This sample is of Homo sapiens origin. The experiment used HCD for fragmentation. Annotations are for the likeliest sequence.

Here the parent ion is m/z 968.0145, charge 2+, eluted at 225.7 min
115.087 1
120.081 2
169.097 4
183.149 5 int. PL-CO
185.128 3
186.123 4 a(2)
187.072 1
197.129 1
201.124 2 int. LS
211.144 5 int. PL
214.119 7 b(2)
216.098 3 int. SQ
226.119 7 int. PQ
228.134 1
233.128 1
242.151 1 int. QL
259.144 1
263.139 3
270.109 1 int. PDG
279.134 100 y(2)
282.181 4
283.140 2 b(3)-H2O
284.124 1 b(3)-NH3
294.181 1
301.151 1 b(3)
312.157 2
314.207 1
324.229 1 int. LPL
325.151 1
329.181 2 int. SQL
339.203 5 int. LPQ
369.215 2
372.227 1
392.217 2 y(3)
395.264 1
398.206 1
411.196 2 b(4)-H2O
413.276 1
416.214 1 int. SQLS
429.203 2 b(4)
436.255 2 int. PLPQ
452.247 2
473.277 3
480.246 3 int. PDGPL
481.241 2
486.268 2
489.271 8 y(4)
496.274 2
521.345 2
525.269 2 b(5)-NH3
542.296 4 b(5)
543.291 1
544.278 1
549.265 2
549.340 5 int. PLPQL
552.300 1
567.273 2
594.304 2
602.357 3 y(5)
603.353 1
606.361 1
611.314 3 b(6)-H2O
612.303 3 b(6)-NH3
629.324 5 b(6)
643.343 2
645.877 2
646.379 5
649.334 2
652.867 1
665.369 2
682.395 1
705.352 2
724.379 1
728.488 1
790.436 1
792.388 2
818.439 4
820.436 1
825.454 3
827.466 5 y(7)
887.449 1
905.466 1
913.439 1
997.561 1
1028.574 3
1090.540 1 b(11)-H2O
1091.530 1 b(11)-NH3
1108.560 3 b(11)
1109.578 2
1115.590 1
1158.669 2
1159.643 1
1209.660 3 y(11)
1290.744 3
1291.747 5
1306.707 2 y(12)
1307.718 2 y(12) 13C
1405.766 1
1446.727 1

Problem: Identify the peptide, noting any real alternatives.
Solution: NVSQLSPDGPLPQLPLPY - 99%

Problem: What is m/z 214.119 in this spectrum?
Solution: Assignment for m/z 214.119: b(2), i.e. the first 2 residues (NV), charge 1+.

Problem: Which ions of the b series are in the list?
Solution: b2, b3, b4, b5, b6 and b11.

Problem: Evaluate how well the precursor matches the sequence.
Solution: Using the theoretical m/z of 968.0147, one obtains an error of -0.2 ppm.

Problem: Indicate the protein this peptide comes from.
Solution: Trafficking protein particle complex subunit 8 (TRAPPC8, Q9Y2L5), residues 652 to 669.